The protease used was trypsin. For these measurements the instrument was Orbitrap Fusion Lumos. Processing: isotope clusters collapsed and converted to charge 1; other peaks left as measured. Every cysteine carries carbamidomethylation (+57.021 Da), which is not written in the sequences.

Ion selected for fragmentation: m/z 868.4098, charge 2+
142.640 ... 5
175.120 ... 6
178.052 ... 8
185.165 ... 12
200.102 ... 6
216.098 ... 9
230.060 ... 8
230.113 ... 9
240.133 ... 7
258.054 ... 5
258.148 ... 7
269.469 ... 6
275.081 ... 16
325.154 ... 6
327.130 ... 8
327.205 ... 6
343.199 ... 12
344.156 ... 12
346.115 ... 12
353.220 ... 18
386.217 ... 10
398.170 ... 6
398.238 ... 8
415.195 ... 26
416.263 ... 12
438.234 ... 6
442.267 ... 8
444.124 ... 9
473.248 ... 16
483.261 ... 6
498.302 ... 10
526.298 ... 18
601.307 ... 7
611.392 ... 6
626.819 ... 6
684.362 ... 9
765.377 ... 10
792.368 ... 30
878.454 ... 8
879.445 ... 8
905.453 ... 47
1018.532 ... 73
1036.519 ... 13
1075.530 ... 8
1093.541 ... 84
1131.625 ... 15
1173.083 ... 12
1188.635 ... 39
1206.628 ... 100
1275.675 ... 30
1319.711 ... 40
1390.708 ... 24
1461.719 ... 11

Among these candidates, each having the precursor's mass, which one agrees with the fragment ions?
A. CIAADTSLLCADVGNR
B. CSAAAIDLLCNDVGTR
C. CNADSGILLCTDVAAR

C. Matches among the b and y ions: 1 for A, 1 for B and 11 for C.

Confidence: 0.99
Fragment assignments:
175.120	y1
258.054	b2-NH3
275.081	b2
346.115	b3
416.263	y4
444.124	b4-NH3
792.368	y7
905.453	y8
1018.532	y9
1131.625	y10
1188.635	y11
1275.675	y12
1390.708	y13